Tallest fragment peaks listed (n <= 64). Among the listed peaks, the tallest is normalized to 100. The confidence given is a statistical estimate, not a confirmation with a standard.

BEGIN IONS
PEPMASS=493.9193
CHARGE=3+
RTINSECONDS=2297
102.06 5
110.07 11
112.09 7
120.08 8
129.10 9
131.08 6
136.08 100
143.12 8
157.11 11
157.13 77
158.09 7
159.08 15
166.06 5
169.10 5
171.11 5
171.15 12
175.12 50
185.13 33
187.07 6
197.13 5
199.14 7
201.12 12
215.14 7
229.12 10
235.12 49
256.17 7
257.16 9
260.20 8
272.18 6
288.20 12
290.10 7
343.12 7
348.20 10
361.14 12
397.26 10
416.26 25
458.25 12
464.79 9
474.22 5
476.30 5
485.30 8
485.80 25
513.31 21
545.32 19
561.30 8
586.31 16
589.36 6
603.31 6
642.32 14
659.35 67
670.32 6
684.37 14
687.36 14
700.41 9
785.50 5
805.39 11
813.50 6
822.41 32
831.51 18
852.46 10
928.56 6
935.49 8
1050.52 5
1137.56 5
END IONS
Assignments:
  175.12 y1
  288.20 y2
  416.26 y3
  659.35 y5
  822.41 y6
  935.49 y7
  1050.52 y8
  1137.56 y9
  185.13 b2
  256.17 b3
  157.11 y1-H2O
  158.09 y1-NH3
  642.32 y5-NH3
  805.39 y6-NH3
  157.13 a2
  131.08 int AS-CO
  159.08 int AS
  201.12 int DL-CO
  229.12 int DL
  290.10 int SSD
  361.14 int ASSD
  102.06 immonium E
  112.09 immonium R-NH3
  136.08 immonium Y
What it could be: {"AIASSDLYNEQLR": 0.99}
Modifications: none
Formula: C63H102N18O23
Monoisotopic mass: 1478.7365 Da
Mass error: -0.3 ppm
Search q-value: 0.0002
Protein's organism: Frankia alni
Precursor neutral mass: 1478.736 Da

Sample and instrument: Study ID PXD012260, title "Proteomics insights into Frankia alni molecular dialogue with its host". The specimen is from Frankia alni ACN14a. Conditions of this sample: strain: ACN14a. The protease used was trypsin. Acquired on Q Exactive.